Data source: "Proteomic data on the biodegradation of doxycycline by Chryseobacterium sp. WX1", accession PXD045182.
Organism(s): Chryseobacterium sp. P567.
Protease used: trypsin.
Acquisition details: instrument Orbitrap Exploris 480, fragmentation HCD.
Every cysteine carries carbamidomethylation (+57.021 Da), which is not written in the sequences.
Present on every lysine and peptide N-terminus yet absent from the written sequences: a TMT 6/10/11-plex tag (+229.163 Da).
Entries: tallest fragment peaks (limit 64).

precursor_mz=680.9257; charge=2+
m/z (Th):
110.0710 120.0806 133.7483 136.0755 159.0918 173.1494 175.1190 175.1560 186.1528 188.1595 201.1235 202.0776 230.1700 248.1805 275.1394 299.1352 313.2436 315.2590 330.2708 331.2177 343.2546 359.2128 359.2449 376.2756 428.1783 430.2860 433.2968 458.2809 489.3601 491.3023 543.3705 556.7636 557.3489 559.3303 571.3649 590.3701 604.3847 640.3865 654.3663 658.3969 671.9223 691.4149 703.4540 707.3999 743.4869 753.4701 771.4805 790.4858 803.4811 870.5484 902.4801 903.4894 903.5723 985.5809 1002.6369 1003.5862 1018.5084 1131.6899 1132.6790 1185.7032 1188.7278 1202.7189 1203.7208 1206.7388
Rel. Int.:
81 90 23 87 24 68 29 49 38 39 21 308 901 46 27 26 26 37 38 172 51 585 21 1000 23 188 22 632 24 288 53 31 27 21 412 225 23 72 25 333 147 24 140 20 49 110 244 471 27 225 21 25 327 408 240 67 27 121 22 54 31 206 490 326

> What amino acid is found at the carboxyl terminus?
Residue: lysine (K).

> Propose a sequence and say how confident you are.
EVISLVDK
P(correct): 0.99

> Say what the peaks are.
201.1235 [internal IS]; 230.1700 [cleaved tag]; 331.2177 [a1]; 359.2128 [b1]; 359.2449 [y1-NH3]; 376.2756 [y1]; 430.2860 [a2]; 458.2809 [b2]; 491.3023 [y2]; 543.3705 [a3]; 571.3649 [b3]; 590.3701 [y3]; 640.3865 [b4-H2O]; 658.3969 [b4]; 671.9223 [precursor-H2O++]; 703.4540 [y4]; 743.4869 [a5]; 753.4701 [b5-H2O]; 771.4805 [b5]; 790.4858 [y5]; 870.5484 [b6]; 903.5723 [y6]; 985.5809 [b7]; 1002.6369 [y7]